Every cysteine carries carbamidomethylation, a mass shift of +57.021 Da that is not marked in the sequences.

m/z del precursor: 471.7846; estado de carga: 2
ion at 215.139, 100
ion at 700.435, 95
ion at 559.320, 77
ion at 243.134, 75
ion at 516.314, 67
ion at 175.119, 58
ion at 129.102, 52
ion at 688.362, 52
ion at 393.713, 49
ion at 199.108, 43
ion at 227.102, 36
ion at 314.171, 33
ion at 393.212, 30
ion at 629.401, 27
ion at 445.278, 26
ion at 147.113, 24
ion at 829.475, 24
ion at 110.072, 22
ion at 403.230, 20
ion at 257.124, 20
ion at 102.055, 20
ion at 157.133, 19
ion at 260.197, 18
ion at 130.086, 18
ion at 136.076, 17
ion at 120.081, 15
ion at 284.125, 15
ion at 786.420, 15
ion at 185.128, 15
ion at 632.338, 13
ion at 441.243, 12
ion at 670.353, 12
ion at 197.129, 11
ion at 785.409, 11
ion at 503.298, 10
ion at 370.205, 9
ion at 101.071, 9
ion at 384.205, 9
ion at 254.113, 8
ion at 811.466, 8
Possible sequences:
1) LEAIAGQLK, probability 0.99
Molecular formula: C42H75N11O13
Share of listed intensity explained: 54%
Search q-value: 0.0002
From protein: Periaxin (Prx, O55103)
Neutral mass: 941.555 Da
Identified fragments: 101.07 [imm(Q)], 102.06 [imm(E)], 129.10 [y1-H2O], 130.09 [y1-NH3], 147.11 [y1], 157.13 [AI-CO internal], 185.13 [AI internal], 215.14 [a2], 243.13 [b2], 257.12 [AGQ internal], 260.20 [y2], 314.17 [b3], 445.28 [y4], 516.31 [y5], 629.40 [y6], 700.44 [y7], 811.47 [y8-H2O], 829.48 [y8]

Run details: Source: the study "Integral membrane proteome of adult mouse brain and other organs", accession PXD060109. The sample analysed here came from Mus musculus. Proteins were cut into peptides with trypsin.